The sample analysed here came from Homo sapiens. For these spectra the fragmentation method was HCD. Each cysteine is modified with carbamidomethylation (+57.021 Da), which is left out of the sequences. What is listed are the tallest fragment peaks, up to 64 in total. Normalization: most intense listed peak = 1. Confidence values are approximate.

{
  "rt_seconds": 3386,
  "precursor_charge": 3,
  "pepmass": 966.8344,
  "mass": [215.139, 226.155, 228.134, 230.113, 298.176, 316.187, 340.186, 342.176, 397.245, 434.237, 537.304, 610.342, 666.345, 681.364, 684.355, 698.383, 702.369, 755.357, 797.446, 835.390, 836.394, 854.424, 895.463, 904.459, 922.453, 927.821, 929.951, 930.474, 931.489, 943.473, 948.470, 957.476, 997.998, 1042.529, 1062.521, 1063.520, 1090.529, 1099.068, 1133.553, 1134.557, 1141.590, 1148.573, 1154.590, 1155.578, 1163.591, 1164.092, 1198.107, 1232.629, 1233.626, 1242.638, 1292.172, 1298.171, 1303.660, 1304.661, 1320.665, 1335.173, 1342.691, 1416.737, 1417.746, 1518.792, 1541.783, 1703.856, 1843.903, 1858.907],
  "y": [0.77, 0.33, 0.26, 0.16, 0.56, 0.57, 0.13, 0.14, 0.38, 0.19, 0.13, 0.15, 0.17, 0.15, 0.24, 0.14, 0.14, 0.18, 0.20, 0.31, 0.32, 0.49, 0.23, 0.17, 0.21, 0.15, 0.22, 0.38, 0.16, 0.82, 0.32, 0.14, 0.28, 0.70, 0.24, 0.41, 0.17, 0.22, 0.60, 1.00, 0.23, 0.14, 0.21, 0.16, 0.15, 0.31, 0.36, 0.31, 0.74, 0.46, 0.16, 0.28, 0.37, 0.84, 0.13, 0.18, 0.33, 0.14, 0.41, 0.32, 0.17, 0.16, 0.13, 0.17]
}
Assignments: 215.139 b2+ | 298.176 b3-H2O+ | 316.187 b3+ | 340.186 int. ELP | 397.245 b4-H2O+ | 684.355 b7-H2O+ | 702.369 b7+ | 797.446 b8-H2O+ | 895.463 y26+++ | 929.951 y18++ | 943.473 y9+ | 1042.529 y20++ | 1099.068 y21++ | 1141.590 y11-NH3+ | 1154.590 y22-H2O++ | 1163.591 y22++ | 1164.092 y22++ 13C | 1233.626 y24-H2O++ | 1242.638 y24++ | 1292.172 y25++ | 1342.691 y26++ | 1858.907 y18+
Possible peptides:
#1 TITVSAELPKPSISSN[Deamidated]NSKPVEDKDAVA, probability 50%
#2 TITVSAELPKPSISSNN[Deamidated]SKPVEDKDAVA, probability 40%
Protein: Cell adhesion molecule CEACAM5 (CEACAM5, P06731)
Location: 493-520
Organism: Homo sapiens
Precursor neutral mass: 2897.481 Da